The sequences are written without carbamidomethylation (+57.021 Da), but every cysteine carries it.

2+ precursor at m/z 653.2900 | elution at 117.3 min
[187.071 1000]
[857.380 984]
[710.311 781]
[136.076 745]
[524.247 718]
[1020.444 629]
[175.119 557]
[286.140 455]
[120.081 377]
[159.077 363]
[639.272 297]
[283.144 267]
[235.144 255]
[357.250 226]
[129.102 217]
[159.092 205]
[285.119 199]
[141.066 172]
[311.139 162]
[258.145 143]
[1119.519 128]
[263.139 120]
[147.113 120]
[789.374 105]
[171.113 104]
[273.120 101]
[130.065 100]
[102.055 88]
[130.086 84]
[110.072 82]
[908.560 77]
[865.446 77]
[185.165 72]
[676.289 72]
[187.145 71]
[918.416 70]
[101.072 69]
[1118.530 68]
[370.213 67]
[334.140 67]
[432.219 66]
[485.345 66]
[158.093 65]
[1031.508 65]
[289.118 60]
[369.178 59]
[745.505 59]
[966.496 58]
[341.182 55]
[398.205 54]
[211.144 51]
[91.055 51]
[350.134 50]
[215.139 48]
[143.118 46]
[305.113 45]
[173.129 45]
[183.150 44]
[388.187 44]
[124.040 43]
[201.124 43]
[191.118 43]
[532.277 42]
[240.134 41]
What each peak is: 102.055 (Imm-E); 120.081 (Imm-F); 136.076 (Imm-Y); 158.093 (y1-17); 159.077 (a2); 175.119 (y1); 187.071 (b2); 235.144 (int. VY-28); 258.145 (a3); 263.139 (int. VY); 273.120 (y2-17); 286.140 (b3); 311.139 (y5-18^2+); 334.140 (int. FAD); 350.134 (int. DSF); 524.247 (y4); 639.272 (y5); 710.311 (y6); 857.380 (y7); 1020.444 (y8); 1119.519 (y9)
Best hit: GEVYFADSFDR (very strong)
Mods: none
Molecular formula: C59H80N14O20
Bond coverage: 7 of 10
Observed mass: 1304.565 Da

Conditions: Organism of origin: Homo sapiens. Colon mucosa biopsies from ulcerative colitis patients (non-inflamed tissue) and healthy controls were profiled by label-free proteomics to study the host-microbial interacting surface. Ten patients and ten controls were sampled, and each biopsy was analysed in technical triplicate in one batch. Experimental condition: material: colon mucosa biopsy (sigmoid); clinical group: ulcerative colitis (non-inflamed tissue); method: nanoLC C18, Q Exactive Plus, positive DDA, label-free. Frag. method: HCD.